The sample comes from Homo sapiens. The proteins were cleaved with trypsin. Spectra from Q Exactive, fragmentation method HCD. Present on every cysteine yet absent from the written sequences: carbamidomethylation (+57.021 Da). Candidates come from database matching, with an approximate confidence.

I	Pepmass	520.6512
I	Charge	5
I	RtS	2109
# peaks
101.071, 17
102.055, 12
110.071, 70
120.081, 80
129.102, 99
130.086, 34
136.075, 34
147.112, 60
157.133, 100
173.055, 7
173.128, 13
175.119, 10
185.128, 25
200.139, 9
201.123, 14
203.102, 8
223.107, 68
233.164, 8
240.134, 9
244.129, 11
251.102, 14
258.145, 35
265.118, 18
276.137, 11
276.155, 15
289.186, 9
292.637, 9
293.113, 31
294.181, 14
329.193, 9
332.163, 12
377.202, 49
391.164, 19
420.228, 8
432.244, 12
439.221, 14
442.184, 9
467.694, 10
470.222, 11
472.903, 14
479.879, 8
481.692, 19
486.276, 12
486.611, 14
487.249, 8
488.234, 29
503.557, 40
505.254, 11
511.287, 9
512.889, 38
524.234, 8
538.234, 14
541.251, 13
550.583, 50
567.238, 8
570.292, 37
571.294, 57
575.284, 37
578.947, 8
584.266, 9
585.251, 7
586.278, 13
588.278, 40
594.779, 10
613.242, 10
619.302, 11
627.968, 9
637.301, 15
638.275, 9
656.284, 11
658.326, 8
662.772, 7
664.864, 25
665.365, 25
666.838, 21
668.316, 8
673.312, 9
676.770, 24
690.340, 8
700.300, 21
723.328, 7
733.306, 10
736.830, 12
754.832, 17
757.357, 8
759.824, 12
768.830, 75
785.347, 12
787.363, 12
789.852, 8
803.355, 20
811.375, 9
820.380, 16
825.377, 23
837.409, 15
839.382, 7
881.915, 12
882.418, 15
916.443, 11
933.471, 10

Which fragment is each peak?
101.07 Q immonium | 102.06 E immonium | 110.07 H immonium | 120.08 F immonium | 129.10 y1-18 | 130.09 y1-17 | 147.11 y1 | 157.13 a2 | 173.13 int. TV-28 | 185.13 b2 | 201.12 int. TV | 244.13 y4-18^2+ | 258.15 y2-18 | 276.14 int. M[Oxidation]K | 276.16 y2 | 332.16 b3 | 377.20 y3 | 391.16 int. M[Oxidation]KD | 487.25 y12^3+ | 488.23 y4-17 | 511.29 b5-64 | 512.89 b13^3+ | 550.58 b14^3+ | 575.28 b5 | 588.28 b15^3+ | 619.30 y5 | 637.30 b16^3+ | 673.31 y6-17 | 690.34 y6 | 700.30 b12^2+ | 759.82 b13-18^2+ | 768.83 b13^2+ | 787.36 b7 | 820.38 y7-17 | 825.38 b14^2+ | 837.41 y7 | 881.92 b15^2+ | 882.42 b15^2+ iso1 | 933.47 y8-17

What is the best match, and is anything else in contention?
AIM[Oxidation]KDPDDHTVCHLLFANQTEK [99%]

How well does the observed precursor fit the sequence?
Theoretical m/z 520.6514; mass error -0.4 ppm.

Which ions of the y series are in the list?
y1, y2, y3, y5, y6, y7 and y12.

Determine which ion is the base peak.
The ion at m/z 157.133 is a2, corresponding to the first 2 residues (AI), charge 1+, minus CO.